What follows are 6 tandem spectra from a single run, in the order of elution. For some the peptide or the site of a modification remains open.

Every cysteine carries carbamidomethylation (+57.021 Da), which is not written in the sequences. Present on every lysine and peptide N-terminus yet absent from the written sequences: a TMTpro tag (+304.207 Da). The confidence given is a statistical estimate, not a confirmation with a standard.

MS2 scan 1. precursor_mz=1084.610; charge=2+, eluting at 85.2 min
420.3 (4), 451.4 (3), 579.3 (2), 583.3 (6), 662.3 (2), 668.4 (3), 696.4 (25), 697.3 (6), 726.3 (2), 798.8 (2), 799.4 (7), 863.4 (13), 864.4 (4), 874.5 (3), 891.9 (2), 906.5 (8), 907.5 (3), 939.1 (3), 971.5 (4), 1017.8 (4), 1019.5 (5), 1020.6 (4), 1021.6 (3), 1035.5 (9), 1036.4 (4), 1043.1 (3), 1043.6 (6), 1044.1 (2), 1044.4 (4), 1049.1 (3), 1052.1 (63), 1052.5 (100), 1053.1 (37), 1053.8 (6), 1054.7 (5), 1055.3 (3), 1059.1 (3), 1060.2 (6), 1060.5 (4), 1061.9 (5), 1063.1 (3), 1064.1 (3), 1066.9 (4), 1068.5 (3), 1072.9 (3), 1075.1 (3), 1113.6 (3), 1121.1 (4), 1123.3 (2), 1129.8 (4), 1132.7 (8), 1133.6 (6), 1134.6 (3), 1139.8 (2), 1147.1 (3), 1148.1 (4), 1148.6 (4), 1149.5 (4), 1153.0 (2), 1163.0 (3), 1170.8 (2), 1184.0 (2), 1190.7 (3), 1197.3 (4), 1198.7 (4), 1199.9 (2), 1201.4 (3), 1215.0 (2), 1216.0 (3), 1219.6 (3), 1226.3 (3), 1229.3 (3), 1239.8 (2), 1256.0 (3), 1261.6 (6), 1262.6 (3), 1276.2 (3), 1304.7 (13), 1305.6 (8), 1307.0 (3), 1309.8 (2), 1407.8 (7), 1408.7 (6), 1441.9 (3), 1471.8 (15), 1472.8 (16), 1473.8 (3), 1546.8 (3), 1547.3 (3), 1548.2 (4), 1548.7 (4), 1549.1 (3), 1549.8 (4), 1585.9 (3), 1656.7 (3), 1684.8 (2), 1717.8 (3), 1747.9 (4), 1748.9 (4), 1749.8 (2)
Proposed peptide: DYLPILLGDHM[Oxidation]QK selected as M+1
Confidence in the match: almost certain
Ion assignments:
451.4 → y1
579.3 → y2
726.3 → y3
863.4 → y4
1035.5 → y6
1148.6 → y7
1261.6 → y8
1471.8 → y10
1747.9 → y12
420.3 → b1
583.3 → b2
696.4 → b3
906.5 → b5
1132.7 → b7
1304.7 → b9
1441.9 → b10
668.4 → a3
697.3 → b3 isotope
864.4 → y4 isotope
907.5 → b5 isotope
1036.4 → y6 isotope
1133.6 → b7 isotope
1262.6 → y8 isotope
1305.6 → b9 isotope
1472.8 → y10 isotope
1748.9 → y12 isotope

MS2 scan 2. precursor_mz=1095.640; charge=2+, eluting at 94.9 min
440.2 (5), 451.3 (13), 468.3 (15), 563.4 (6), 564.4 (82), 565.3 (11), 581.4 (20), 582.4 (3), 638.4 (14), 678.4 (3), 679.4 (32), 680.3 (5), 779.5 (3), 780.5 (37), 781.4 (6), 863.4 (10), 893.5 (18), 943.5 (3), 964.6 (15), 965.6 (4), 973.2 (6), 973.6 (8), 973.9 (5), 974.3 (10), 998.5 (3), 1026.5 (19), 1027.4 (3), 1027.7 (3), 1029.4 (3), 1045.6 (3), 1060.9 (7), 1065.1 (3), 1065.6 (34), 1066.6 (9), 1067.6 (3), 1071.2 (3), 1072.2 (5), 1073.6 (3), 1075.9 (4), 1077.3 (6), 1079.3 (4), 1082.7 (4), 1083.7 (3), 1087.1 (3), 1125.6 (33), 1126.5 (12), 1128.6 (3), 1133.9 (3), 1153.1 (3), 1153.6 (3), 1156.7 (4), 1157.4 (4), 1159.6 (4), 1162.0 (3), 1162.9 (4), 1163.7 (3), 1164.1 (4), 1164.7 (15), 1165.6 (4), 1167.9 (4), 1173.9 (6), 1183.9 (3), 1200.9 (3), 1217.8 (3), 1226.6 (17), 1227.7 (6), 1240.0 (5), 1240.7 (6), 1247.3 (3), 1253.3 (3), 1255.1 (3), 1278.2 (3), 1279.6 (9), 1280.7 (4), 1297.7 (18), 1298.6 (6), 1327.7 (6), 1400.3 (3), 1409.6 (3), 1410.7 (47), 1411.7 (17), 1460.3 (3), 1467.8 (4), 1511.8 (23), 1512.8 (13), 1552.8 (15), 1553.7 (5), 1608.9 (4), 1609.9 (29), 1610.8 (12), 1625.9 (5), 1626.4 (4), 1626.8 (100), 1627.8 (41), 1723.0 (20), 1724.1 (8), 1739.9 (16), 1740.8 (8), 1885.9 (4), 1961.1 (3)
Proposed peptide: YLGPQYVTAITN[Deamidated]LK
Confidence in the match: almost certain
Ion assignments:
451.3 → y1
564.4 → y2
679.4 → y3
780.5 → y4
893.5 → y5
964.6 → y6
1065.6 → y7
1164.7 → y8
1327.7 → y9
1552.8 → y11
1609.9 → y12
1723.0 → y13
468.3 → b1
581.4 → b2
638.4 → b3
863.4 → b5
1026.5 → b6
1125.6 → b7
1226.6 → b8
1297.7 → b9
1410.7 → b10
1511.8 → b11
1626.8 → b12
1739.9 → b13
1279.6 → b9-H2O
1608.9 → b12-H2O
440.2 → a1
998.5 → a6
565.3 → y2 isotope
582.4 → b2 isotope
680.3 → y3 isotope
781.4 → y4 isotope
965.6 → y6 isotope
1027.4 → b6 isotope
1066.6 → y7 isotope
1126.5 → b7 isotope
1165.6 → y8 isotope
1227.7 → b8 isotope
1298.6 → b9 isotope
1411.7 → b10 isotope
1512.8 → b11 isotope
1553.7 → y11 isotope
1610.8 → y12 isotope
1627.8 → b12 isotope
1724.1 → y13 isotope
1740.8 → b13 isotope

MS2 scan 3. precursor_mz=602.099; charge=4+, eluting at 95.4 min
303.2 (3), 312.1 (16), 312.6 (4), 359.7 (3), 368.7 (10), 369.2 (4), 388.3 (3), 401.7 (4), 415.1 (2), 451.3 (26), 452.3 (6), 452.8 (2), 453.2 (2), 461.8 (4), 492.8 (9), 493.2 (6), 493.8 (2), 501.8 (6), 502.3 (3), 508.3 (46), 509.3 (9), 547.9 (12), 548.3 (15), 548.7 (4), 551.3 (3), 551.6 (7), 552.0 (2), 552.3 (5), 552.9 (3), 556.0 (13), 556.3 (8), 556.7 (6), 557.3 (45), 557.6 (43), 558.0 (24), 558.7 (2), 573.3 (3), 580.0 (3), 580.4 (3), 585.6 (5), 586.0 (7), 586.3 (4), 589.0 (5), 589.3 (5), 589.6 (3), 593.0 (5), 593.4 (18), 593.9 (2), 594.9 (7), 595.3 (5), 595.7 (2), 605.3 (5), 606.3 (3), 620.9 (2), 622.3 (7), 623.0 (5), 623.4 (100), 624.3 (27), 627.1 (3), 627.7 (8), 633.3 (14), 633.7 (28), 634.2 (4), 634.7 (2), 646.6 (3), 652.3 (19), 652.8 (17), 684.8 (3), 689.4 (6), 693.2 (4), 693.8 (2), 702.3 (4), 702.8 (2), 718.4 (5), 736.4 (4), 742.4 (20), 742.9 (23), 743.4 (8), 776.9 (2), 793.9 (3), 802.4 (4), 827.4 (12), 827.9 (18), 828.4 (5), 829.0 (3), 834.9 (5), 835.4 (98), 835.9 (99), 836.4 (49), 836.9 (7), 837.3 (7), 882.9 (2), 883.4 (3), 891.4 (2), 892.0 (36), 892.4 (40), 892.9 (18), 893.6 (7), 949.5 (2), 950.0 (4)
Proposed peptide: VVSVLTVTHQDWLN[Deamidated]GK
Confidence in the match: almost certain
Ion assignments:
451.3 → y1
508.3 → y2
623.4 → y3
312.1 → y3(2+)
736.4 → y4
368.7 → y4(2+)
652.3 → y8(2+)
689.4 → b4
742.4 → b11(2+)
835.9 → b12(2+)
892.4 → b13(2+)
452.3 → y1 isotope
509.3 → y2 isotope
624.3 → y3 isotope

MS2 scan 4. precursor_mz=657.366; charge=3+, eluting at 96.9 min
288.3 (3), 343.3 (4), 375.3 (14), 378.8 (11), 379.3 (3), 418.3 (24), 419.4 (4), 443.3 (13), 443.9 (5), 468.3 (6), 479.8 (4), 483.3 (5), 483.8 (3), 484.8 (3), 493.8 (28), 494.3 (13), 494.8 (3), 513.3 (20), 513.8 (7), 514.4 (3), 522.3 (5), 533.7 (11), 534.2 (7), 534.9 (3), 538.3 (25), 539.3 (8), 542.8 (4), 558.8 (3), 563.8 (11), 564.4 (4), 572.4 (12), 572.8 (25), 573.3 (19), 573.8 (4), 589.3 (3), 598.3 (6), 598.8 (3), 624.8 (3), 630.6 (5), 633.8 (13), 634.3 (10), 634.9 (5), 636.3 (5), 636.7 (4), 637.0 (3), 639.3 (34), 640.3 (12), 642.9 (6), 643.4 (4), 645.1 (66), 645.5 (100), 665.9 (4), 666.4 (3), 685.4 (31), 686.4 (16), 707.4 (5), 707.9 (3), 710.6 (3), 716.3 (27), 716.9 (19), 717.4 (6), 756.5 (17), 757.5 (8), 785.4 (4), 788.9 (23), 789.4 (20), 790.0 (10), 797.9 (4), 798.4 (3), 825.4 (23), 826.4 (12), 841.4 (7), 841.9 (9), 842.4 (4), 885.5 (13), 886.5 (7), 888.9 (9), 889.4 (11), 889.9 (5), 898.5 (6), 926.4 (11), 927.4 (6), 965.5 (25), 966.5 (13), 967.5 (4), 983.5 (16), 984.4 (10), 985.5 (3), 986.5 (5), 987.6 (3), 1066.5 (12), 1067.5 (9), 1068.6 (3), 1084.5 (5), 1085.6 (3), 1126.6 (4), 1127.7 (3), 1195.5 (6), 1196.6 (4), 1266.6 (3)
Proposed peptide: IPGIAETGTWTYSLR selected as M+1
Confidence in the match: almost certain
Ion assignments:
288.3 → y2
375.3 → y3
538.3 → y4
639.3 → y5
825.4 → y6
926.4 → y7
983.5 → y8
1084.5 → y9
542.8 → y9(2+)
642.9 → y11(2+)
418.3 → b1
572.4 → b3
685.4 → b4
756.5 → b5
378.8 → b5(2+)
885.5 → b6
443.3 → b6(2+)
986.5 → b7
493.8 → b7(2+)
522.3 → b8(2+)
572.8 → b9(2+)
665.9 → b10(2+)
716.3 → b11(2+)
797.9 → b12(2+)
965.5 → y8-H2O
1066.5 → y9-H2O
533.7 → y9-H2O(2+)
633.8 → y11-H2O(2+)
513.3 → b8-H2O(2+)
1126.6 → b9-H2O
563.8 → b9-H2O(2+)
788.9 → b12-H2O(2+)
419.4 → b1 isotope
539.3 → y4 isotope
640.3 → y5 isotope
686.4 → b4 isotope
757.5 → b5 isotope
826.4 → y6 isotope
886.5 → b6 isotope
927.4 → y7 isotope
966.5 → y8-H2O isotope
984.4 → y8 isotope
987.6 → b7 isotope
1067.5 → y9-H2O isotope
1085.6 → y9 isotope
1127.7 → b9-H2O isotope

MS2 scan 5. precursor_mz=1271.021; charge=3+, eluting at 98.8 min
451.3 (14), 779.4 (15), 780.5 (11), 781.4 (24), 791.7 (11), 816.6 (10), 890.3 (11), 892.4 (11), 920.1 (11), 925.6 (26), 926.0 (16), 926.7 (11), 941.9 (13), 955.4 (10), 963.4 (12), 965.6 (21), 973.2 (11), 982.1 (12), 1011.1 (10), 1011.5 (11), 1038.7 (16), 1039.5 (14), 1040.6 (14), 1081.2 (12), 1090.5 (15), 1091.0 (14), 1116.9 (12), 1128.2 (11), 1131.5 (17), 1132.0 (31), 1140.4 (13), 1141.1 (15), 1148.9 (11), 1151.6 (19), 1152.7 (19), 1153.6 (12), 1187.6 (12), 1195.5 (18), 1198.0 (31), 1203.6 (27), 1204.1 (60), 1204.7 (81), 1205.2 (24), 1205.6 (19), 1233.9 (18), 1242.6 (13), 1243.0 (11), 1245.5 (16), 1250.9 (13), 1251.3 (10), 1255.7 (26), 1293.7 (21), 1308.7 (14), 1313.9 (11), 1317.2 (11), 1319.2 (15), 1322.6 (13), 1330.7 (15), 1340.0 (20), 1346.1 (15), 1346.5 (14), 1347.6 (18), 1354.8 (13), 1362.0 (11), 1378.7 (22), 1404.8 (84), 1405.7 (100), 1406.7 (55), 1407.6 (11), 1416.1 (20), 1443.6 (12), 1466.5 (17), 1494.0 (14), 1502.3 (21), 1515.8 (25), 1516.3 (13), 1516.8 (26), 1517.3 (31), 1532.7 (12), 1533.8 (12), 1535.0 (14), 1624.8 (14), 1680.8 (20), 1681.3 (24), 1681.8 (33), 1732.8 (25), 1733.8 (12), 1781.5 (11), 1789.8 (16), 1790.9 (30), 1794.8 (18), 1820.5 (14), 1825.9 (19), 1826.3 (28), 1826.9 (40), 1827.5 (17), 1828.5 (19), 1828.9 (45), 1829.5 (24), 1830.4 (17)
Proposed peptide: FSLESLGISSLQTSEHGTVQPGETIQSQIK selected as M+1
Confidence in the match: more likely than not
Ion assignments:
451.3 → y1
779.4 → y4
1250.9 → y8
1404.8 → y10
1532.7 → y11
816.6 → y12(2+)
1732.8 → y13
1789.8 → y14
791.7 → y19(3+)
781.4 → b4
1151.6 → b8
1011.1 → b16(2+)
1204.1 → b20(2+)
1516.3 → b26(2+)
1533.8 → y11 isotope
1733.8 → y13 isotope

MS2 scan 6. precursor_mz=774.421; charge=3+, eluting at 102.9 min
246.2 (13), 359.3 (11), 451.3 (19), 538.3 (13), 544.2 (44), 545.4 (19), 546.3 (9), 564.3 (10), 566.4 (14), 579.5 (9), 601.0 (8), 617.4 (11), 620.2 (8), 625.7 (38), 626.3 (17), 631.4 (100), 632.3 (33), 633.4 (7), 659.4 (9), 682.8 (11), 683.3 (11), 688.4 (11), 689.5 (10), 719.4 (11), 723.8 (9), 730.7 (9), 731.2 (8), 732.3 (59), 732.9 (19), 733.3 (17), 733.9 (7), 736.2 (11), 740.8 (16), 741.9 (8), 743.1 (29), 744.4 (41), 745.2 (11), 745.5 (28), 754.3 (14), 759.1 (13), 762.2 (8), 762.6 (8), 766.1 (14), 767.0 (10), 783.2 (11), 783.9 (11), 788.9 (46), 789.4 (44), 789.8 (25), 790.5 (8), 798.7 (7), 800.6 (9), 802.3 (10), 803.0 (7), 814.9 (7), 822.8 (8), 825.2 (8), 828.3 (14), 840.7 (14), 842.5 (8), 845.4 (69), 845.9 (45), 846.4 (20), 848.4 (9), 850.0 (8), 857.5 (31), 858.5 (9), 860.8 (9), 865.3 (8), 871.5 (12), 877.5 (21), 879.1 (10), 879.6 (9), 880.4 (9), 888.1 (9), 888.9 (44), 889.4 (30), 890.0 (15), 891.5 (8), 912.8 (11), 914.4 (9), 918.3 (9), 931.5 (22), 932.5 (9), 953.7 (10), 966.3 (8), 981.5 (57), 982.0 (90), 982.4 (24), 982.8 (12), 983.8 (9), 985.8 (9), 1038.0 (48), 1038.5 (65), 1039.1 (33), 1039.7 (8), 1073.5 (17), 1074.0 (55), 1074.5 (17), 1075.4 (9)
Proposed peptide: QLAAGWGSCEVLLSNALAR selected as M+1
Confidence in the match: almost certain
Ion assignments:
246.2 → y2
359.3 → y3
544.2 → y5
631.4 → y6
744.4 → y7
857.5 → y8
888.1 → y17(2+)
617.4 → b3
688.4 → b4
931.5 → b6
682.8 → b10(2+)
732.3 → b11(2+)
789.4 → b12(2+)
845.4 → b13(2+)
888.9 → b14(2+)
982.0 → b16(2+)
1038.5 → b17(2+)
1074.0 → b18(2+)
545.4 → y5 isotope
632.3 → y6 isotope
858.5 → y8 isotope
932.5 → b6 isotope

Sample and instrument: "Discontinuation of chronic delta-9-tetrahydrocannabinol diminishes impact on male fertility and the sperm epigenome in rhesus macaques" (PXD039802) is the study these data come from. Species: Macaca mulatta. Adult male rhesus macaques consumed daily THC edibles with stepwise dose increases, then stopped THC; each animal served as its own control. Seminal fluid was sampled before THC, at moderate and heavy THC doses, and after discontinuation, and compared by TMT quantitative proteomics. Sample conditions: run type: fraction series; material: seminal fluid; mixed conditions: pre-THC, moderate THC, heavy THC and post-discontinuation samples plus pooled reference. The digestion used trypsin. The spectra were recorded on Orbitrap Fusion. Fragments were measured at unit resolution, so match them within 0.5 m/z.